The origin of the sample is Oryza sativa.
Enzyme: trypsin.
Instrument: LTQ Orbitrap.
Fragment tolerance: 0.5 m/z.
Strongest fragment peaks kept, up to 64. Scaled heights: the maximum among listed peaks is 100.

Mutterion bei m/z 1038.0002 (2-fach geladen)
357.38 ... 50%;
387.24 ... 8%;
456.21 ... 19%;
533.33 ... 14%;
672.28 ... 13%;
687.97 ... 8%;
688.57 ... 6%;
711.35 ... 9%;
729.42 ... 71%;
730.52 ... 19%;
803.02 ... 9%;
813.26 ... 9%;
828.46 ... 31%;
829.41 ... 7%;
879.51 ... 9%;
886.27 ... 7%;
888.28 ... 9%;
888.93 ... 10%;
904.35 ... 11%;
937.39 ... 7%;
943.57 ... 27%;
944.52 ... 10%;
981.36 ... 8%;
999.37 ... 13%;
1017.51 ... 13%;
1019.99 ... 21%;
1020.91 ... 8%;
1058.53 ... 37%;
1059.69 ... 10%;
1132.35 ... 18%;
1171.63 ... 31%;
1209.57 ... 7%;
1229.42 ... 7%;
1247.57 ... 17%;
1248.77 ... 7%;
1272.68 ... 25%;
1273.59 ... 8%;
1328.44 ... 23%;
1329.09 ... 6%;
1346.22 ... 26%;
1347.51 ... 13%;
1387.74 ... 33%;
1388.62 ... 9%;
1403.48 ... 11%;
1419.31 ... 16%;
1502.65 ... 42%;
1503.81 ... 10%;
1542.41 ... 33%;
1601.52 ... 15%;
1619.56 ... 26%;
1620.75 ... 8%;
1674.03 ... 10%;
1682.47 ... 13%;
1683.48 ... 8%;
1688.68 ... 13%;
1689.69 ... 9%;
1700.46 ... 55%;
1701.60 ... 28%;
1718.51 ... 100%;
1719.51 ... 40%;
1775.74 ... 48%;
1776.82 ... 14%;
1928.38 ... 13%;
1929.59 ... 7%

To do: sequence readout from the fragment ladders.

The neutral mass is 2073.986 Da for the 2+ precursor at m/z 1038.0002.

For the y series, read from the C-terminus and start from water plus a proton (19.018):
y 357.38: +338.36 = a gap of unknown composition
y 456.21: +98.83 = V
y 672.28: +216.07 = possibly D + T, or E + S
y 729.42: +57.14 = G
y 828.46: +99.04 = V
y 943.57: +115.11 = D
y 1058.53: +114.96 = D
y 1171.63: +113.10 = L/I
y 1272.68: +101.05 = T
y 1387.74: +115.06 = D
y 1502.65: +114.91 = D
y 1688.68: +186.03 = W
y 1775.74: +87.06 = S
Step from the final y ion to the whole peptide (MH+): 299.25 = possibly L/I + W

b ladder from the N-terminus, baseline proton = 1.007:
b 387.24: +386.23 = a gap of unknown composition
b 688.57: +301.33 = possibly D + W
b 904.35: +215.78 = possibly D + T, or E + S
b 1017.51: +113.16 = L/I
b 1132.35: +114.84 = D
b 1247.57: +115.22 = D
b 1403.48: +155.91 = possibly R, or G + V
b 1619.56: +216.08 = possibly D + T, or E + S
b 1718.51: +98.95 = V
Subtract the last b ion from the whole peptide (MH+, less water): 338.47 = a gap of unknown composition

Reading, N- to C-terminus: <299.25>SWDDTLDDVG<216.08>V<338.36> (unresolved stretches are given as masses). L = Leu or Ile.

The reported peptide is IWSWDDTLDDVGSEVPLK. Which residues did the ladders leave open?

299.25 Da is IW, whose residues add up to 299.163.
216.08 Da is SE, whose residues add up to 216.075.
338.36 Da is PLK, whose residues add up to 338.232.
The peptide's calculated mass is 2073.990 Da.

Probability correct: 99%
Marked peaks: 357.38 = y3, 456.21 = y4, 672.28 = y6, 729.42 = y7, 828.46 = y8, 943.57 = y9, 1058.53 = y10, 1171.63 = y11, 1272.68 = y12, 1387.74 = y13, 1502.65 = y14, 1688.68 = y15, 1775.74 = y16, 888.28 = y16 2+, 981.36 = y17 2+, 387.24 = b3, 688.57 = b5, 904.35 = b7, 1017.51 = b8, 1132.35 = b9, 1247.57 = b10, 1403.48 = b12, 1619.56 = b14, 1718.51 = b15, 711.35 = y7-H2O, 879.51 = y16-H2O 2+, 886.27 = b7-H2O, 999.37 = b8-H2O, 1229.42 = b10-H2O, 1328.44 = b11-H2O, 1601.52 = b14-H2O, 730.52 = y7 M+1, 829.41 = y8 M+1, 944.52 = y9 M+1, 1059.69 = y10 M+1, 1248.77 = b10 M+1, 1273.59 = y12 M+1, 1388.62 = y13 M+1, 1503.81 = y14 M+1, 1620.75 = b14 M+1, 1689.69 = y15 M+1, 1719.51 = b15 M+1, 1776.82 = y16 M+1